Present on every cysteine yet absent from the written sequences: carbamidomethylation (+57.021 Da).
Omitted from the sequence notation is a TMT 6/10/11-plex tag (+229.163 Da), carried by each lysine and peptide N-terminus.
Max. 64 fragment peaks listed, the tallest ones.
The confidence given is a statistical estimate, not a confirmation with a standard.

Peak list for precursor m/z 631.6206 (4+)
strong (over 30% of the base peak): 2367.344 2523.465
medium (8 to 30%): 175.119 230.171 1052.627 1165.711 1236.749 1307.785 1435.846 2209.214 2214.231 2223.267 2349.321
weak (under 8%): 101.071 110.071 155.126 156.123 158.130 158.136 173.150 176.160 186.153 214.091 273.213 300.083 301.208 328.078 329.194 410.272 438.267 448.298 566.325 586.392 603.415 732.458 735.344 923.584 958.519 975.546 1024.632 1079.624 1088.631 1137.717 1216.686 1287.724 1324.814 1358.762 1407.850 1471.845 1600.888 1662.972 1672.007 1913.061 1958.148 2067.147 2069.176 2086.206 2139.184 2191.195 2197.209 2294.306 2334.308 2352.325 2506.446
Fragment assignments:
y1 175.119
y3 603.415
y4 732.458
y6 975.546
y7 1088.631
y8 1216.686
y9 1287.724
y10 1358.762
y11 1471.845
y12 1600.888
y13 1958.148
y14 2086.206
y15 2223.267
b1 301.208
b2 438.267
b3 566.325
b4 923.584
b5 1052.627
b6 1165.711
b7 1236.749
b8 1307.785
b9 1435.846
b11 1662.972
y3-NH3 586.392
y6-NH3 958.519
y14-NH3 2069.176
a1 273.213
a2 410.272
a5 1024.632
a6 1137.717
a9 1407.850
p 2523.465
immonium Q 101.071
immonium H 110.071
intact tag 230.171
Best candidate: AHQKELAAQLNEEAKR (secure, 99%)
Mods: only the fixed ones; Molecular formula: C101[13C]12H190N29[15N]3O32; Calculated mass: 2522.4538 Da; Mass error: -0.2 ppm; Intensity explained: 62%; Backbone bonds with an ion: 14 of 15; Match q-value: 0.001; From protein: FACT complex subunit SPT16 (SUPT16H, Q9Y5B9)

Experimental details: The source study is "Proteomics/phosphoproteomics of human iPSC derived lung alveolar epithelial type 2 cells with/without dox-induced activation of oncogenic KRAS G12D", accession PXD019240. The biological material was derived from Homo sapiens. Recorded for this sample: strain: iPSC line with NKX2-1 GFP and SFTPC tdTomato reporters; material: iPSC-derived alveolar epithelial type 2 cells; genotype: doxycycline-inducible KRAS G12D in AAVS1; extract: whole proteome; tmt mix: doxycycline vs vehicle. Digested with trypsin. Run on Q Exactive HF-X. Note that fragments of known charge are reported as if singly charged.